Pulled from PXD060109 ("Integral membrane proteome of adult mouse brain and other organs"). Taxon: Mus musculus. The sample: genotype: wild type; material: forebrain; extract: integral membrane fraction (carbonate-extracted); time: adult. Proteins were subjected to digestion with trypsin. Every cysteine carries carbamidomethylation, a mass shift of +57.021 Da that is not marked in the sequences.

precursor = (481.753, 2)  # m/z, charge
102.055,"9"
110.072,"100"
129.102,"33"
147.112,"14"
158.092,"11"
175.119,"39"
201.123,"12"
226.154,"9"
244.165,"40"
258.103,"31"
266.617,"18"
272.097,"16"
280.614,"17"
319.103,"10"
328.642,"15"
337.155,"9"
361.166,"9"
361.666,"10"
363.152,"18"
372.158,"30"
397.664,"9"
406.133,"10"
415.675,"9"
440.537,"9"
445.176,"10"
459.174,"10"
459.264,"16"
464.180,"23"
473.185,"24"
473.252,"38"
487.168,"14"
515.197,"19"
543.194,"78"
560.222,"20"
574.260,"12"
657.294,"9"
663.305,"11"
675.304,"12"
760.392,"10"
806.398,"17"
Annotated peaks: immonium E 102.06, y1-NH3 158.09, y1 175.12, b6 574.26, b7-H2O 657.29, b7 675.30, y8 806.40
Candidates: {"RGSSGETLR": "90%"}
Molecular formula: C37H67N15O15 | Calculated monoisotopic mass: 961.4941 Da | Intensity explained: 13% | Backbone bonds with an ion: 4 of 8 | Protein match: Metabotropic glutamate receptor 5 (Grm5, Q3UVX5) | Residues: 868-876 | Protein's organism: Mus musculus | Residues the ladder does not order: G2-E6